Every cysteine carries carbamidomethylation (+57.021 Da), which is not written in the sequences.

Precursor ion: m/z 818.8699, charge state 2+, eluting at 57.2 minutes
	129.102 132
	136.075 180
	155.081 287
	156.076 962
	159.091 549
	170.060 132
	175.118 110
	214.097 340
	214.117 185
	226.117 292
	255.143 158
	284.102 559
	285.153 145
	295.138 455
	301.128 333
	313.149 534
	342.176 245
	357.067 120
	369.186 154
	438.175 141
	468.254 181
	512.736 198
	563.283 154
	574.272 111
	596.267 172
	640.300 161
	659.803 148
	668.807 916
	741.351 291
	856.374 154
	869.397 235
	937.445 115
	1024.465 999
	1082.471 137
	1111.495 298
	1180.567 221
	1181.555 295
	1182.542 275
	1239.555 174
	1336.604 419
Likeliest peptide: WNPGASPADTGDVNVH (confidence 0.99)
Modified residues: none; Precursor error: -1.5 ppm; Matched intensity: 72%; Cleavages seen: 12 of 15; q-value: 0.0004; From protein: Glycogen debranching enzyme (Agl, F8VPN4); Order taken from the database: W1-N2, P7-A8, G11-D12
Assignments: 156.076 = y1 +H, 255.143 = y2 +V, 369.186 = y3 +N, 468.254 = y4 +V, 640.300 = y6 +GD, 741.351 = y7 +T, 856.374 = y8 +D, 1024.465 = y10 +PA, 512.736 = y10 2+, 1111.495 = y11 +S, 1182.542 = y12 +A, 1239.555 = y13 +G, 1336.604 = y14 +P, 668.807 = y14 2+, 301.128 = b2 +WN, 659.803 = y14-H2O 2+, 284.102 = b2-NH3, 438.175 = b4-NH3, 155.081 = internal PG, 214.117 = internal VN, 226.117 = internal PGA, 313.149 = internal PGAS, 159.091 = immonium W

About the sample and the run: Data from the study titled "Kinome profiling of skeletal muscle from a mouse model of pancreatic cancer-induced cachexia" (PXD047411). Species: Mus musculus. Experimental condition: strain: C57BL/6J; material: quadriceps muscle; extract: multiplexed kinase inhibitor bead enrichment. Digestion enzyme: trypsin. Instrument: Q Exactive HF, HCD.